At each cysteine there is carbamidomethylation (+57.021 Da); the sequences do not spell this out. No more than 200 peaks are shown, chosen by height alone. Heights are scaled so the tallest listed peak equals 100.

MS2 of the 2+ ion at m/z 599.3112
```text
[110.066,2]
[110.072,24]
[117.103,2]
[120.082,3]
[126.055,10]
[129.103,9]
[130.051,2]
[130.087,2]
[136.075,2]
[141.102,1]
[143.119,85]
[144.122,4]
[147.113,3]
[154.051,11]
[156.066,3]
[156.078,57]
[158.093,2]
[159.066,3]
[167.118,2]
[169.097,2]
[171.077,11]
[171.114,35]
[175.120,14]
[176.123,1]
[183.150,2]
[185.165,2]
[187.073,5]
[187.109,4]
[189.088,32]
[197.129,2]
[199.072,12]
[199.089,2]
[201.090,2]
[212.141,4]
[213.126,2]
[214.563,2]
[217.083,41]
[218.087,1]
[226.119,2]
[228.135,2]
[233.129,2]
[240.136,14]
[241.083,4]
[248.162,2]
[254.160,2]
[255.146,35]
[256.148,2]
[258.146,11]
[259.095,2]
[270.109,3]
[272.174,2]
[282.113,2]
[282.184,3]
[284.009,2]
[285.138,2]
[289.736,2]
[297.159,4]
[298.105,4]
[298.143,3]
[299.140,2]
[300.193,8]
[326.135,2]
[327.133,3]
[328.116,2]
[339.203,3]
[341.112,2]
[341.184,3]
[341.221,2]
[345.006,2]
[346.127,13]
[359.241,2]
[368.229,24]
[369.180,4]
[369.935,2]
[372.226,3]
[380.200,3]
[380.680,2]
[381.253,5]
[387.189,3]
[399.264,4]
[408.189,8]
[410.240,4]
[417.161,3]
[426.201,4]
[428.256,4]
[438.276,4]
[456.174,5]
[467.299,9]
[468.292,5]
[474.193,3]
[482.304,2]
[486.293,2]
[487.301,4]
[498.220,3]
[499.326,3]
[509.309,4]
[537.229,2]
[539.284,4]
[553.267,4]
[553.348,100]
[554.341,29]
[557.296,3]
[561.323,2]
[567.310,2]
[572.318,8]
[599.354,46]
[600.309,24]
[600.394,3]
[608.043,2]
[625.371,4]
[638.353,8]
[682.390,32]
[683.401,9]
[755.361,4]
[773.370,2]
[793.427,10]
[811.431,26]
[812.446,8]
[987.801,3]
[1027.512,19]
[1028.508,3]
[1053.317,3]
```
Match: AVSEEGASVLVH, probability 0.99
PTMs: none
Precursor mass error: +3.4 ppm
Share of listed intensity explained: 52%
Backbone bonds with an ion: 9 of 11
Protein: Phosphatidylinositol-3-phosphate phosphatase MTMR7 (MTMR7, Q9Y216)
Measured neutral mass: 1196.608 Da
Identified fragments:
110.07  Imm-H
143.12  a2
144.12  a2 iso1
156.08  y1
169.10  int(VS-H2O)
171.11  b2
187.07  int(EG)
187.11  int(VS)
189.09  int(SE-CO)
199.07  int(SE-H2O)
217.08  int(SE)
218.09  int(SE) iso1
240.14  b3-H2O
241.08  int(EE-H2O)
255.15  y2
256.15  y2 iso1
258.15  b3
259.10  int(EE)
282.18  int(SVL-H2O)
300.19  int(SVL)
328.12  int(SEE-H2O)
346.13  int(SEE)
368.23  y3
369.18  b4-H2O
387.19  b4
399.26  int(SVLV)
467.30  y4
498.22  b5-H2O
625.37  y6
682.39  y7
793.43  y8-H2O
811.43  y8
1027.51  y10
1028.51  y10 iso1

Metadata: Sample species: Homo sapiens. Fragmentation = HCD.